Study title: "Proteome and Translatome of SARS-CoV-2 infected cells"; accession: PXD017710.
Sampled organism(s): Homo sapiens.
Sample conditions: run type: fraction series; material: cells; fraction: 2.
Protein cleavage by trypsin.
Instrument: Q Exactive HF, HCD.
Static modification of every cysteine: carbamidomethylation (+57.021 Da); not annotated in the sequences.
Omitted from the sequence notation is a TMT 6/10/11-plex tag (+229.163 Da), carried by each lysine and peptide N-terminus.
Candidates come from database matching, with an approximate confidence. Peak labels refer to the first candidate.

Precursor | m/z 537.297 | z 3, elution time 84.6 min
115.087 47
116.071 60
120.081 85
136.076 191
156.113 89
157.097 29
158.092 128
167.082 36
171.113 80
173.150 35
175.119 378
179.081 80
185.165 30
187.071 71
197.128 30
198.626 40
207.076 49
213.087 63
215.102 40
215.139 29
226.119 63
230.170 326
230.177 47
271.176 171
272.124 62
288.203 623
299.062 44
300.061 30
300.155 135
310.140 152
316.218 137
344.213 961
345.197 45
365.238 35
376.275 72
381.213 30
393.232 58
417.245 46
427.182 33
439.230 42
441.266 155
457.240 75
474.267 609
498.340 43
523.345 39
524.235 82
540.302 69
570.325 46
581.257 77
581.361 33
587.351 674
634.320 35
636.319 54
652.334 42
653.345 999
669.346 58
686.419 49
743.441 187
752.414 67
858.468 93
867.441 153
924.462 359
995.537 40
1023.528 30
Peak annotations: 157.10 [GV internal] | 158.09 [y1-NH3] | 171.11 [IG internal] | 175.12 [y1] | 187.07 [GE internal] | 213.09 [PD internal] | 215.10 [DV internal] | 230.17 [intact tag] | 271.18 [y2-NH3] | 272.12 [VDG internal] | 288.20 [y2] | 300.16 [IGE internal] | 310.14 [PPD internal] | 316.22 [a1] | 344.21 [b1] | 417.25 [y3] | 427.18 [PDVD internal] | 441.27 [b2] | 457.24 [y4-NH3] | 474.27 [y4] | 524.24 [PPDVD internal] | 570.33 [y5-NH3] | 581.26 [PPDVDG internal] | 587.35 [y5] | 636.32 [b4-NH3] | 653.35 [b4] | 686.42 [y6] | 743.44 [y7] | 752.41 [b5] | 858.47 [y8] | 867.44 [b6] | 924.46 [b7] | 995.54 [a8] | 1023.53 [b8]
Top candidate: NPPDVDGVIGEIR
ID confidence: very strong, 99%
PTMs: only the fixed ones
Monoisotopic mass: 1608.8674 Da
Share of listed intensity explained: 82%
Bond coverage: 11 of 12
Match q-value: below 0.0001
Source protein: Myelin protein zero-like protein 2 (MPZL2, O60487)
Protein positions: 127-139
Taxon: Homo sapiens
Precursor neutral mass: 1608.869 Da